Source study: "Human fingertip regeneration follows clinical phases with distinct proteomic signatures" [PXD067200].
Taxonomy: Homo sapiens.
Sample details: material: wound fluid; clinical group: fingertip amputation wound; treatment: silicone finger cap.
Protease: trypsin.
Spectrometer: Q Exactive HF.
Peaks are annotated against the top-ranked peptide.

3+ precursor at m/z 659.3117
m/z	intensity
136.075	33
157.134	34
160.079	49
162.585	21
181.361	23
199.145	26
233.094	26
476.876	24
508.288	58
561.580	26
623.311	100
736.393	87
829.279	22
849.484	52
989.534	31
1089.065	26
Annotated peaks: b2 at 233.09; y4 at 508.29; y5 at 623.31; y6 at 736.39; y7 at 849.48; y9-CH4SO at 989.53
Putative peptide: MTELETAM(ox)GM(ox)IIDVFSR
How sure: leaning, 80%
Also possible: M(ox)TELETAM(ox)GMIIDVFSR [doubtful, 5%]
The site of the modification is ambiguous.
Observed mass: 1974.913 Da